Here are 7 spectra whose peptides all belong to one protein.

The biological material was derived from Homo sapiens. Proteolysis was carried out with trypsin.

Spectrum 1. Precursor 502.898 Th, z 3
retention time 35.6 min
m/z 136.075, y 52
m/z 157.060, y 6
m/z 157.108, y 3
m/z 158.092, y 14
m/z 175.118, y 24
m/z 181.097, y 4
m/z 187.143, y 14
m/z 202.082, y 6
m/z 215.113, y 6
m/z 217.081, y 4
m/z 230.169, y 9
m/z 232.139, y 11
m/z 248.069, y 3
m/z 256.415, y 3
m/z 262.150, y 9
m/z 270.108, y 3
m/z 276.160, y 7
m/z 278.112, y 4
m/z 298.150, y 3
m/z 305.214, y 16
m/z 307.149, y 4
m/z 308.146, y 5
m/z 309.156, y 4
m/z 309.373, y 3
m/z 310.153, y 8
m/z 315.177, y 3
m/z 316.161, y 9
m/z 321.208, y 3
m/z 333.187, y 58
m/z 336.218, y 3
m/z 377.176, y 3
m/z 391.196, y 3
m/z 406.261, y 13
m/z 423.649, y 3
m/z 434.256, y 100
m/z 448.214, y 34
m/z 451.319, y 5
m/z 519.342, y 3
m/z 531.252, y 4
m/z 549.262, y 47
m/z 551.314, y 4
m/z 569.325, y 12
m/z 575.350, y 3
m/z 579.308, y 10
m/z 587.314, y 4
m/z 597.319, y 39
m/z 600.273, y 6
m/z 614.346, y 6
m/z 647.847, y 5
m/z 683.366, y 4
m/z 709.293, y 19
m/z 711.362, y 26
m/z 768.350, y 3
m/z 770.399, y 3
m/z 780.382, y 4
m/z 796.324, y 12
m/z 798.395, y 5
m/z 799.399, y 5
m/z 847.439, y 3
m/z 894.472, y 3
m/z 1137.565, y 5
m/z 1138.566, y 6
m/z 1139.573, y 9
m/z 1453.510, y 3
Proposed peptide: [+304.2071]-EYNSC[+57.0215]TDTGR
Reliability: high, 99%
Fragment ions: y1 = 175.12, y2 = 232.14, y3 = 333.19, y4 = 448.21, y5 = 549.26, y6 = 709.29, y7 = 796.32, b1 = 434.26, b2 = 597.32, b3 = 711.36, b4 = 798.40, y1-H2O = 157.11, y1-NH3 = 158.09, y2-NH3 = 215.11, y3-H2O = 315.18, y3-NH3 = 316.16, y5-H2O = 531.25, b2-H2O = 579.31, b4-H2O = 780.38, a1 = 406.26, a2 = 569.33, a3 = 683.37, a4 = 770.40, int. NS = 202.08, int. TD = 217.08, int. SC[+57.0215] = 248.07, int. YN = 278.11, immonium Y = 136.08, intact tag = 305.21, b4 13C = 799.40

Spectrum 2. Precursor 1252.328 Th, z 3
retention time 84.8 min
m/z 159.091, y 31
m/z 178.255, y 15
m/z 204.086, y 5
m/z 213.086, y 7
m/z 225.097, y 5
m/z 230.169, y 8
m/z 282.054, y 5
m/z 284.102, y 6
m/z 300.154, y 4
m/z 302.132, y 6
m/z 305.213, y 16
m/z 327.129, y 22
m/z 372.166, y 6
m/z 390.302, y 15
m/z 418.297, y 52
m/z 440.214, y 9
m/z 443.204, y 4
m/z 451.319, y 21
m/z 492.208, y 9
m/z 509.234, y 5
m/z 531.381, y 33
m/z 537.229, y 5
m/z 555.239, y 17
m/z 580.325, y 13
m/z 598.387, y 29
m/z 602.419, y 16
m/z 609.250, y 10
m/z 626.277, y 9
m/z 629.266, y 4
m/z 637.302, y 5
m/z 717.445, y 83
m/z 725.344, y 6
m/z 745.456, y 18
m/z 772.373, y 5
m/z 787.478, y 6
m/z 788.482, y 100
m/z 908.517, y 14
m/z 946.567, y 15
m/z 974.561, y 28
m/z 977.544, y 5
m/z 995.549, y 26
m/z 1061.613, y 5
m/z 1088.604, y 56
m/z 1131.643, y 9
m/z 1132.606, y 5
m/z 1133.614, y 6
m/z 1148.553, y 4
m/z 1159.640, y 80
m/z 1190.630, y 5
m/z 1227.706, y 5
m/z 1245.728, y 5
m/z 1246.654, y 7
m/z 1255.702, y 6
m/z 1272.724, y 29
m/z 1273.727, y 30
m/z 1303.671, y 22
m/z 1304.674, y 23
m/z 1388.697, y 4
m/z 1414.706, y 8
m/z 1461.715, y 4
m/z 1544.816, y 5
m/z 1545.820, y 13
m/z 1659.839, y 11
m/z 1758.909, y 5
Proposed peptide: [+304.2071]-LIADAWNAIPDNLDAVVDLQGGGHSYFFK[+304.2071]
Reliability: high, 99%
Fragment ions: y1 = 451.32, y2 = 598.39, y3 = 745.46, y4 = 908.52, y5 = 995.55, y6 = 1132.61, y8 = 1246.65, y9 = 1303.67, y11 = 1544.82, y12 = 1659.84, y13 = 1758.91, b1 = 418.30, b2 = 531.38, b3 = 602.42, b4 = 717.45, b5 = 788.48, b6 = 974.56, b7 = 1088.60, b8 = 1159.64, b9 = 1272.72, y5-H2O = 977.54, y10-NH3 = 1414.71, b9-NH3 = 1255.70, a1 = 390.30, a6 = 946.57, a8 = 1131.64, int. PD = 213.09, int. HS = 225.10, int. IAD = 300.15, int. PDN = 327.13, int. AWN = 372.17, int. IPDN = 440.21, int. AWNA = 443.20, int. PDNLD = 555.24, int. PDNLDA = 626.28, immonium W = 159.09, intact tag = 305.21, y6 13C = 1133.61, b9 13C = 1273.73, y9 13C = 1304.67

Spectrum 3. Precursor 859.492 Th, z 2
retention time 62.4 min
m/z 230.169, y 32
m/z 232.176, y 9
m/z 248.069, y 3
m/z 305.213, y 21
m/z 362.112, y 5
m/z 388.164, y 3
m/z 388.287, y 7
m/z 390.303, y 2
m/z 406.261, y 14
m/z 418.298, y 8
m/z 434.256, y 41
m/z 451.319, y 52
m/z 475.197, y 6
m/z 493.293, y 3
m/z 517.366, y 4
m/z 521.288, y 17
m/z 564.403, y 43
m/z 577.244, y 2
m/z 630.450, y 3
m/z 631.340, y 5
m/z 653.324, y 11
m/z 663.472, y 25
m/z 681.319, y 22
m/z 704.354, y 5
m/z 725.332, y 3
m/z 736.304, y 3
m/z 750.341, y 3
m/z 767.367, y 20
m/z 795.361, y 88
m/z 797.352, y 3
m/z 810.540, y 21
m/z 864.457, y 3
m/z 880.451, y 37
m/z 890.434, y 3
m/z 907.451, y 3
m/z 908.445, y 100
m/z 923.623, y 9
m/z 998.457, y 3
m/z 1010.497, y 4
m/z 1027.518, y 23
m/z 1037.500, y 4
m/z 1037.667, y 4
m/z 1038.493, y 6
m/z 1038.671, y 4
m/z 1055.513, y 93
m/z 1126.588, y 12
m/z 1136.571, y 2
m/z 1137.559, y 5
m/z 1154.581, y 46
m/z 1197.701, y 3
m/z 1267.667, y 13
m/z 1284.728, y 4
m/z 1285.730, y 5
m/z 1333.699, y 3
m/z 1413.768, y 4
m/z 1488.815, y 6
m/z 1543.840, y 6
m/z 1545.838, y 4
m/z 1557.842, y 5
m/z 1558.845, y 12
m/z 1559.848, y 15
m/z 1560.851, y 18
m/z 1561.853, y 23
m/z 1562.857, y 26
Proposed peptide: [+304.2071]-ESC[+57.0215]NLFVLK[+304.2071]
Reliability: high, 99%
Fragment ions: y1 = 451.32, y2 = 564.40, y3 = 663.47, y4 = 810.54, y5 = 923.62, y6 = 1037.67, y7 = 1197.70, y8 = 1284.73, b1 = 434.26, b2 = 521.29, b3 = 681.32, b4 = 795.36, b5 = 908.45, b6 = 1055.51, b7 = 1154.58, b8 = 1267.67, b5-H2O = 890.43, b6-H2O = 1037.50, b6-NH3 = 1038.49, b7-H2O = 1136.57, b7-NH3 = 1137.56, a1 = 406.26, a2 = 493.29, a3 = 653.32, a4 = 767.37, a5 = 880.45, a6 = 1027.52, a7 = 1126.59, int. SC[+57.0215] = 248.07, int. SC[+57.0215]N = 362.11, int. C[+57.0215]NL = 388.16, int. SC[+57.0215]NL = 475.20, intact tag = 305.21, y6 13C = 1038.67, y8 13C = 1285.73

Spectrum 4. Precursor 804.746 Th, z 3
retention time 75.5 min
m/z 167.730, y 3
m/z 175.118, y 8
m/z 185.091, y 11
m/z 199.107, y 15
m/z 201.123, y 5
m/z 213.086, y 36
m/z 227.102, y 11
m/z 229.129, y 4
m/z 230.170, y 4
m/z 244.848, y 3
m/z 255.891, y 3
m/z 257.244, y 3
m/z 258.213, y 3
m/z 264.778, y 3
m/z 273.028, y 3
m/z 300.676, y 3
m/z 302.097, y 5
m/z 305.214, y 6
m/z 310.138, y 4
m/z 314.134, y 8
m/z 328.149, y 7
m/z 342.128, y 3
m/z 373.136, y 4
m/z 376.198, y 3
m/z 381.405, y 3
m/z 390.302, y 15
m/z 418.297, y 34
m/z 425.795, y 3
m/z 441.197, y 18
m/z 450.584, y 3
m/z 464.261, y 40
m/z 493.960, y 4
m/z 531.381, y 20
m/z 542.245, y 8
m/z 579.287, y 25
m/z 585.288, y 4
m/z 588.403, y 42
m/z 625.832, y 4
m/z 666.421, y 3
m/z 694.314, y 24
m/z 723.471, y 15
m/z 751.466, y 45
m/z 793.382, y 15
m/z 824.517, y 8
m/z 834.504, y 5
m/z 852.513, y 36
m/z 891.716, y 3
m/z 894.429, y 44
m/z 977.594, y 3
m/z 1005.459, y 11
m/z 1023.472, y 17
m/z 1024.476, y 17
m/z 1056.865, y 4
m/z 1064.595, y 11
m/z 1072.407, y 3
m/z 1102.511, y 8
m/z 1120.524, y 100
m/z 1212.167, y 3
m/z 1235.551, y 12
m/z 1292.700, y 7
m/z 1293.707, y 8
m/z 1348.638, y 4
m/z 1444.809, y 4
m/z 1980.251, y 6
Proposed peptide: [+304.2071]-IIGYTPDLDPETVDDAFAR
Reliability: high, 99%
Fragment ions: y1 = 175.12, y4 = 464.26, y5 = 579.29, y6 = 694.31, y7 = 793.38, y8 = 894.43, y9 = 1023.47, y10 = 1120.52, y11 = 1235.55, y12 = 1348.64, b1 = 418.30, b2 = 531.38, b3 = 588.40, b4 = 751.47, b5 = 852.51, b7 = 1064.60, b9 = 1292.70, y2-NH3 = 229.13, y3-NH3 = 376.20, y9-H2O = 1005.46, y10-H2O = 1102.51, b5-H2O = 834.50, a1 = 390.30, a4 = 723.47, a5 = 824.52, int. PD-CO = 185.09, int. TP = 199.11, int. TV = 201.12, int. PD = 213.09, int. PE = 227.10, int. DDA = 302.10, int. PET-H2O = 310.14, int. TPD = 314.13, int. PET = 328.15, int. DPE = 342.13, int. PDLD = 441.20, int. PETVD = 542.25, intact tag = 305.21, y9 13C = 1024.48, b9 13C = 1293.71

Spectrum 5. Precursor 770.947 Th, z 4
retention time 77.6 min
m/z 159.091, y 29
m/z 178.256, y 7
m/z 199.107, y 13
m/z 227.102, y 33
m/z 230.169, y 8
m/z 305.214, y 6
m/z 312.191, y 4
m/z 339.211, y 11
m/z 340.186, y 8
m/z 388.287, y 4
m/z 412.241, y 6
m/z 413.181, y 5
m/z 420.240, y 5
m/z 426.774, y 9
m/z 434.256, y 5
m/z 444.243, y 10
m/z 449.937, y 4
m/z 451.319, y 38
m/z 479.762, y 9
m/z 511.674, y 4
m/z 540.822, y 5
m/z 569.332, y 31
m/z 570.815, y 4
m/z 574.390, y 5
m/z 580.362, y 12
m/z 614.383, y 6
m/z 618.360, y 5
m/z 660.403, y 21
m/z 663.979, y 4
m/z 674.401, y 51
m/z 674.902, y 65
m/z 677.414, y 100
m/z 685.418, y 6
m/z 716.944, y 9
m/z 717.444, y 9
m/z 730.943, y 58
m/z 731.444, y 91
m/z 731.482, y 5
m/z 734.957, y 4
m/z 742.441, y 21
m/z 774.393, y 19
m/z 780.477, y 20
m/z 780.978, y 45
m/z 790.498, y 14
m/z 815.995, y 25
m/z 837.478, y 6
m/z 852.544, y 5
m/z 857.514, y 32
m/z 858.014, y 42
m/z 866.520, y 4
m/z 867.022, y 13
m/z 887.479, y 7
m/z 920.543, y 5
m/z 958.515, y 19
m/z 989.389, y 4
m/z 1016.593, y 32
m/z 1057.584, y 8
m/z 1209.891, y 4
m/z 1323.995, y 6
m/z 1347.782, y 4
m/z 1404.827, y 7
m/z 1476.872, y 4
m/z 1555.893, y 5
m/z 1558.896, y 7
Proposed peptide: [+304.2071]-DK[+304.2071]PMGPLLVATFWPELPEK[+304.2071]
Reliability: high, 99%
Fragment ions: y1 = 451.32, y2 = 580.36, y3 = 677.41, y3²⁺ = 339.21, y4 = 790.50, y6 = 1016.59, b1 = 420.24, b2 = 852.54, b2²⁺ = 426.77, b4²⁺ = 540.82, b5²⁺ = 569.33, b7 = 1347.78, b7²⁺ = 674.40, b8²⁺ = 730.94, b9²⁺ = 780.48, b10²⁺ = 816.00, b11²⁺ = 866.52, y16-H2O²⁺ = 1057.58, b11-H2O²⁺ = 857.51, int. PE-CO = 199.11, int. PE = 227.10, int. PEL = 340.19, int. WPE = 413.18, immonium W = 159.09, intact tag = 305.21, b7²⁺ 13C = 674.90, b8²⁺ 13C = 731.44, b11-H2O²⁺ 13C = 858.01

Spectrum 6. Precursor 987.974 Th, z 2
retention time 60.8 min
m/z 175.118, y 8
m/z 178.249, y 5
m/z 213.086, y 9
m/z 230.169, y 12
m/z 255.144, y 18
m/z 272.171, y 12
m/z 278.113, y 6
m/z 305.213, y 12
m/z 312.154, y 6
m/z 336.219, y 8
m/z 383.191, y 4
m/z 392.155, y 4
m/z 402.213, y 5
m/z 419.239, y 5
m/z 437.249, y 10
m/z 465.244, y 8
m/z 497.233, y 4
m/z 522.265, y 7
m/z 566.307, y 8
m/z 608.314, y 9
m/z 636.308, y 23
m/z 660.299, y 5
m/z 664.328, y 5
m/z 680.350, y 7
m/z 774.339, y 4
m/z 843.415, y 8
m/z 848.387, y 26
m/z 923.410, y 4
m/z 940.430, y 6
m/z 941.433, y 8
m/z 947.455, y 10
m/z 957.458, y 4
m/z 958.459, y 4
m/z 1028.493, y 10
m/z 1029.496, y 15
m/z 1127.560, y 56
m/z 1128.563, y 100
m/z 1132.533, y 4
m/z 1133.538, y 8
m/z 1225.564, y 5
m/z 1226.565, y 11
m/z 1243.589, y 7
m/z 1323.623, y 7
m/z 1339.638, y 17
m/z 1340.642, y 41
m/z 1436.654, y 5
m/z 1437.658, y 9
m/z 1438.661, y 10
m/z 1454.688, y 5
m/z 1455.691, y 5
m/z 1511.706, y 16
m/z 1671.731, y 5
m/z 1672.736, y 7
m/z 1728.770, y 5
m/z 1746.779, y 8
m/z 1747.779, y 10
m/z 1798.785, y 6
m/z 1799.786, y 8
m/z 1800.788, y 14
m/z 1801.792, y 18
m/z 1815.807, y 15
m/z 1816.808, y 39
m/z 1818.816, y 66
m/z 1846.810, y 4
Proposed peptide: [+304.2071]-C[+57.0215]GNPDVANYNFFPR
Reliability: high, 99%
Fragment ions: y1 = 175.12, y2 = 272.17, y3 = 419.24, y4 = 566.31, y5 = 680.35, y6 = 843.42, y7 = 957.46, y8 = 1028.49, y9 = 1127.56, y11 = 1339.64, b1 = 465.24, b2 = 522.27, b3 = 636.31, b5 = 848.39, b6 = 947.46, b8 = 1132.53, y2-NH3 = 255.14, y3-NH3 = 402.21, y7-NH3 = 940.43, y10-NH3 = 1225.56, y12-NH3 = 1436.65, a1 = 437.25, a3 = 608.31, int. PDV = 312.15, int. PDVA = 383.19, int. NYN = 392.16, int. PDVAN = 497.23, int. PDVANY = 660.30, intact tag = 305.21, y7 13C = 958.46

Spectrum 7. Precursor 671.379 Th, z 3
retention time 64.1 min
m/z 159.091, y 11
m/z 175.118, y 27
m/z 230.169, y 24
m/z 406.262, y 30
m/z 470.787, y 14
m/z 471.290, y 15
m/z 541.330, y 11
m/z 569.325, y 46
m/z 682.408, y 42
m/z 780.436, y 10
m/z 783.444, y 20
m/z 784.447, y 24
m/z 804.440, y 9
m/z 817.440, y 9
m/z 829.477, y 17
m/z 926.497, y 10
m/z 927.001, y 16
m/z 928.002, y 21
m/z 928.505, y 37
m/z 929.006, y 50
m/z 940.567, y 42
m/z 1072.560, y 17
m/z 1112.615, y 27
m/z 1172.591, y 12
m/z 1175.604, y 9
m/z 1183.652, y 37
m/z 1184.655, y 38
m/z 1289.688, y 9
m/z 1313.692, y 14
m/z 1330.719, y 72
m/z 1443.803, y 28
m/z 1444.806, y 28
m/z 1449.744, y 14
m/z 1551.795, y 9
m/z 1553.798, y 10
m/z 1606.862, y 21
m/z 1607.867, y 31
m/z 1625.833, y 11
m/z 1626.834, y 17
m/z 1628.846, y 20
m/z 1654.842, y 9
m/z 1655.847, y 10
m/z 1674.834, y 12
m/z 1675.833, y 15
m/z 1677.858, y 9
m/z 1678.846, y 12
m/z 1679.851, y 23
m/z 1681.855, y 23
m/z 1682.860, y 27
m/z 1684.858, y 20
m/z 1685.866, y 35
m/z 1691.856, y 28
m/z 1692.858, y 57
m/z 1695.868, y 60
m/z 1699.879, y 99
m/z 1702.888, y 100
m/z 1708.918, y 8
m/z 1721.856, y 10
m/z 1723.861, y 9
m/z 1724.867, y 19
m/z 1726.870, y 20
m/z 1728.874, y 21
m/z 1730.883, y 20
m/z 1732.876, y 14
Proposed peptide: [+304.2071]-TYIFAGDK[+304.2071]FWR
Reliability: high, 99%
Fragment ions: y1 = 175.12, y4 = 940.57, y4²⁺ = 470.79, y6 = 1112.62, y7 = 1183.65, y8 = 1330.72, y9 = 1443.80, y10 = 1606.86, b1 = 406.26, b2 = 569.33, b3 = 682.41, b4 = 829.48, b7 = 1072.56, y8-NH3 = 1313.69, a2 = 541.33, immonium W = 159.09, y4²⁺ 13C = 471.29, y7 13C = 1184.66, y9 13C = 1444.81, y10 13C = 1607.87

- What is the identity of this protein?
  72 kDa type IV collagenase (MMP2, P08253).

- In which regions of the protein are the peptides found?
  ESCNLFVLK (63-71), CGNPDVANYNFFPR (102-115), IIGYTPDLDPETVDDAFAR (128-146), EYNSCTDTGR (243-252), DKPMGPLLVATFWPELPEK (501-519), TYIFAGDKFWR (580-590), LIADAWNAIPDNLDAVVDLQGGGHSYFFK (605-633).

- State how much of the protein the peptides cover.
  Coverage = 111/660 residues = 17%.